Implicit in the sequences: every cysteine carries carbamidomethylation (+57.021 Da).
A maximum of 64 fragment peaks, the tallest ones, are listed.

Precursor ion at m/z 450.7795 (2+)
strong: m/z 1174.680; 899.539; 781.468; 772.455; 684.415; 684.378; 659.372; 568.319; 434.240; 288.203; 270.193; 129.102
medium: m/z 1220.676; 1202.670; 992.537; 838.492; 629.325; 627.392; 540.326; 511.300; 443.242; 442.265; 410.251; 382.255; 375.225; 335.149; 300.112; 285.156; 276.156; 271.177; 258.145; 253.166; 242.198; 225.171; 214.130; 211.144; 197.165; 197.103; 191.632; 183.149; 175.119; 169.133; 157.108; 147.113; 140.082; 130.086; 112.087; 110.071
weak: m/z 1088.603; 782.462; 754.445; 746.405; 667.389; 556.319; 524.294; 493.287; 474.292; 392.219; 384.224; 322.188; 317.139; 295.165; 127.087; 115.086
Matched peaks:
mz,ion
147.11,y1
276.16,y2
375.23,y3
474.29,y4
659.37,y6
772.46,y7
754.45,b7
129.10,y1-H2O
130.09,y1-NH3
258.15,y2-H2O
442.27,precursor-NH3(2+)
Candidate: KIGQVVEK [99%]
Monoisotopic mass: 899.5440 Da
Precursor error: +0.5 ppm
Intensity explained: 21%
Cleavages seen: 6 of 7
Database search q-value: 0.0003
Residues the ladder does not order: G3-Q4
Looks chimeric with: GRPVTGPGNRPLK, charge 3, m/z 450.26; its peaks: b2 214.13, b4 410.25, b5 511.30, b6 568.32, y5 627.39, y6 684.42, y7 781.47, y8 838.49, b10 992.54, b12 1202.67

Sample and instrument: Digest: trypsin. Instrument = Orbitrap Exploris 480.